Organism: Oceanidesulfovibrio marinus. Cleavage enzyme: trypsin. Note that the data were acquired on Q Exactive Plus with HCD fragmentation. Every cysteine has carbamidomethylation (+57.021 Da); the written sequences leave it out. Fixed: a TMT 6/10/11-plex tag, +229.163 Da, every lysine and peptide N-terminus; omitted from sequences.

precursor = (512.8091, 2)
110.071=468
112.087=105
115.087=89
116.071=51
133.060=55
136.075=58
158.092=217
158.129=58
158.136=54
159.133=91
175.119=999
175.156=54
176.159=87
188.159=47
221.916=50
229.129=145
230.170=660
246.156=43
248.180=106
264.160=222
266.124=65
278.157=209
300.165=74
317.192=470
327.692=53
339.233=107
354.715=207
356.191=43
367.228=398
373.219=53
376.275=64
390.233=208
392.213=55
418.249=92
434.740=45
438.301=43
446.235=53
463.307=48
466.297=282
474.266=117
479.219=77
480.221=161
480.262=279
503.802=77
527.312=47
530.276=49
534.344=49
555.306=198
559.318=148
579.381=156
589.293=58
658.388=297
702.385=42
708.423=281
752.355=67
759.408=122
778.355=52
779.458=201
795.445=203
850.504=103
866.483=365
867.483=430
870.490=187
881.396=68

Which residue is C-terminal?
Arginine (R).

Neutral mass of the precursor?
1023.604 Da, obtained as 2 × (m/z − 1.00728).

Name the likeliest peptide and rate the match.
HVLEAAR - 99%

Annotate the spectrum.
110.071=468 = imm(H)
112.087=105 = imm(R-NH3)
115.087=89 = none
116.071=51 = none
133.060=55 = none
136.075=58 = none
158.092=217 = y1-NH3
158.129=58 = none
158.136=54 = none
159.133=91 = none
175.119=999 = y1
175.156=54 = none
176.159=87 = none
188.159=47 = none
221.916=50 = none
229.129=145 = y2-NH3
230.170=660 = cleaved tag
246.156=43 = y2
248.180=106 = none
264.160=222 = none
266.124=65 = none
278.157=209 = none
300.165=74 = y3-NH3
317.192=470 = y3
327.692=53 = none
339.233=107 = a1
354.715=207 = b4(2+)
356.191=43 = none
367.228=398 = b1
373.219=53 = none
376.275=64 = none
390.233=208 = b5(2+)
392.213=55 = none
418.249=92 = none
434.740=45 = none
438.301=43 = a2
446.235=53 = y4
463.307=48 = none
466.297=282 = b2
474.266=117 = none
479.219=77 = none
480.221=161 = none
480.262=279 = none
503.802=77 = precursor-H2O(2+)
527.312=47 = none
530.276=49 = none
534.344=49 = none
555.306=198 = none
559.318=148 = y5
579.381=156 = b3
589.293=58 = none
658.388=297 = y6
702.385=42 = none
708.423=281 = b4
752.355=67 = none
759.408=122 = none
778.355=52 = none
779.458=201 = b5
795.445=203 = none
850.504=103 = b6
866.483=365 = none
867.483=430 = none
870.490=187 = none
881.396=68 = none

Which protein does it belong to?
HAMP domain-containing protein (E8L03_09070, A0ABX6NH38), residues 156 to 162; it is shared, with other genes numbering 1.

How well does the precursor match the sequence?
Compared with the calculated m/z (512.8087), the error amounts to +0.8 ppm.